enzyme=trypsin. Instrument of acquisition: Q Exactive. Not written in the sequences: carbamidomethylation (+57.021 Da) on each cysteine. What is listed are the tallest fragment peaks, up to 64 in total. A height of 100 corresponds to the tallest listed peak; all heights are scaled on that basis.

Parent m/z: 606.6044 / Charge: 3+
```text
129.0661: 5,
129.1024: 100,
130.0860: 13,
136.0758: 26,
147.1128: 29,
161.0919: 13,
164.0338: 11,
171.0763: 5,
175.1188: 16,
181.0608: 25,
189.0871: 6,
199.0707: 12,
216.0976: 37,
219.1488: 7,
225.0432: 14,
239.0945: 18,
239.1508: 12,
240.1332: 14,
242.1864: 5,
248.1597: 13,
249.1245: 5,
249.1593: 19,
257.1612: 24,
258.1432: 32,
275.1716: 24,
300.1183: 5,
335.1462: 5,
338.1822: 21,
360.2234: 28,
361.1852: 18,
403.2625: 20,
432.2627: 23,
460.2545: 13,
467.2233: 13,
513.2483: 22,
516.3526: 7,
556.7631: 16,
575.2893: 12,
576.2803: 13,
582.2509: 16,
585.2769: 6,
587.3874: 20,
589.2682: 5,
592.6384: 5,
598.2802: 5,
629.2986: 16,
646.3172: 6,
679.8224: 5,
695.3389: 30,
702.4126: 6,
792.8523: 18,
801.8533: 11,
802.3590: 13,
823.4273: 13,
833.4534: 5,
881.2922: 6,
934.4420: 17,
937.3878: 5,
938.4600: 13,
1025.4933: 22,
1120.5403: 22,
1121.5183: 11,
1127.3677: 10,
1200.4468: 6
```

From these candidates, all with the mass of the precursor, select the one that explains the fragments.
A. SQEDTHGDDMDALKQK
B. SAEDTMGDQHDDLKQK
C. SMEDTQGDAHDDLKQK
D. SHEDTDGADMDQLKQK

A, i.e. SQEDTHGDDMDALKQK. Matching b and y ions: 12 for A, 4 for B, 4 for C and 4 for D.

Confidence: 0.99
Labelled peaks:
y_1+ 147.1128
y_2+ 275.1716
y_3+ 403.2625
y_4+ 516.3526
y_5+ 587.3874
y_6+ 702.4126
y_7+ 833.4534
y_10+ 1120.5403
y_11++ 629.2986
y_12++ 679.8224
y_14++ 801.8533
b_2+ 216.0976
y_1-H2O+ 129.1024
y_1-NH3+ 130.0860
y_2-H2O+ 257.1612
y_2-NH3+ 258.1432
y_14-H2O++ 792.8523
b_2-NH3+ 199.0707
y_14++ 13C 802.3590